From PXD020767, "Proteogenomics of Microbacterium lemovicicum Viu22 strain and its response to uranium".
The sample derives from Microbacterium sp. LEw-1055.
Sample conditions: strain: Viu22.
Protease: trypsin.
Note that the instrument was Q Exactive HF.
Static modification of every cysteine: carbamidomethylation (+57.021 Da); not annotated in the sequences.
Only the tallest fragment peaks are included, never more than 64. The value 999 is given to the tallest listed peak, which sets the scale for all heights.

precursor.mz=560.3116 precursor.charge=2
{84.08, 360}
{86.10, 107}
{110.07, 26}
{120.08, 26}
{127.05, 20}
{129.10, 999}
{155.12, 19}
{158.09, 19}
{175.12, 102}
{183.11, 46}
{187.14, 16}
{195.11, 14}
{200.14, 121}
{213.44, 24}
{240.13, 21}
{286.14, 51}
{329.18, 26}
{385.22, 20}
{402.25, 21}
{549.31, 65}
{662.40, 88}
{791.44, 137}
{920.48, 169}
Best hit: AKEELFNLR (0.99)
Mods: none
Molecular formula: C50H82N14O15
Mass error: +0.2 ppm
Explained intensity: 52%
Neutral mass: 1118.609 Da
Order not shown by the fragments: A1-K2, N7-L8
Labelled peaks: 84.08 is imm(K-17), 86.10 is imm(L/I), 120.08 is imm(F), 158.09 is y1-17, 175.12 is y1, 183.11 is b2-17, 200.14 is b2, 329.18 is b3, 385.22 is y3-17, 402.25 is y3, 549.31 is y4, 662.40 is y5, 791.44 is y6, 920.48 is y7